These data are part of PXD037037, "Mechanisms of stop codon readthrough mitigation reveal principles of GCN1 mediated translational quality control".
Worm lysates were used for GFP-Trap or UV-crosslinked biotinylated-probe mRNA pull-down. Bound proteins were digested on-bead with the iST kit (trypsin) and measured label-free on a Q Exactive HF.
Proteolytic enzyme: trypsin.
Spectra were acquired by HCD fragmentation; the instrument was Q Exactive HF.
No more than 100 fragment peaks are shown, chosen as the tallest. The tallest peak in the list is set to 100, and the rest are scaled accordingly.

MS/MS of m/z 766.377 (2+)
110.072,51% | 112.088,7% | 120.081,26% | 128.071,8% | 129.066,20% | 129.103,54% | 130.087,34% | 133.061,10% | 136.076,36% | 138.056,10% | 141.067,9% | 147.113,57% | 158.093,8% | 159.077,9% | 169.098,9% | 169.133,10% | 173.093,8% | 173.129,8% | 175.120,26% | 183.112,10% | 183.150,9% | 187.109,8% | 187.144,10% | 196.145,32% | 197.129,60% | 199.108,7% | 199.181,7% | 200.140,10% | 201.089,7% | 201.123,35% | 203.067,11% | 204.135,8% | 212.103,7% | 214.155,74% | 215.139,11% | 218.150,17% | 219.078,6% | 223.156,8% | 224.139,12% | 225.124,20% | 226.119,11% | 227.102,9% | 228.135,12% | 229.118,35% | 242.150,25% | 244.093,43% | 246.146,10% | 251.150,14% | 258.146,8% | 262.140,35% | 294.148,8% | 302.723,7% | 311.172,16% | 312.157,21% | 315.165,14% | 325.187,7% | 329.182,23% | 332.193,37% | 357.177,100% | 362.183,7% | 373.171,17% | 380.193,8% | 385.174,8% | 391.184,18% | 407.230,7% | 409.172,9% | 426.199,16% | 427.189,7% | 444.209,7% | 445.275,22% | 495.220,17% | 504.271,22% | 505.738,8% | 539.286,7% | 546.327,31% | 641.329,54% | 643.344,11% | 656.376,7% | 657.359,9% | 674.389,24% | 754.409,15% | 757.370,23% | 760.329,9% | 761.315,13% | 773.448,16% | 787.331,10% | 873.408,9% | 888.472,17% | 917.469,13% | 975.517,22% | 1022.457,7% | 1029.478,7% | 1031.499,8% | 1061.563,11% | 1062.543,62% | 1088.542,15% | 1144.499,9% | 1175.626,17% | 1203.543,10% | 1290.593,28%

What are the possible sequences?
QLSDGNYIHLEDK, probability 0.99

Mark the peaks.
147.113  y1
262.140  y2
391.184  y3
504.271  y4
641.329  y5
754.409  y6
917.469  y7
1031.499  y8
1088.542  y9
1203.543  y10
1290.593  y11
242.150  b2
329.182  b3
444.209  b4
129.103  y1-H2O
130.087  y1-NH3
373.171  y3-H2O
224.139  b2-H2O
225.124  b2-NH3
311.172  b3-H2O
312.157  b3-NH3
426.199  b4-H2O
427.189  b4-NH3
760.329  b7-H2O
761.315  b7-NH3
873.408  b8-H2O
505.738  b9-H2O 2+
214.155  a2
757.370  precursor-H2O 2+
362.183  int(HLE-H2O)
380.193  int(HLE)
495.220  int(HLED)
110.072  imm H
136.076  imm Y

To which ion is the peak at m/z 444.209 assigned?
At m/z 444.209: b4, corresponding to the first 4 residues (QLSD), charge 1+.

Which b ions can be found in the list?
b2, b3 and b4.

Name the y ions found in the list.
y1, y2, y3, y4, y5, y6, y7, y8, y9, y10 and y11.

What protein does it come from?
AIP3 domain-containing protein (C14F11.4, B3WFT8, Caenorhabditis elegans), residues 187 to 199.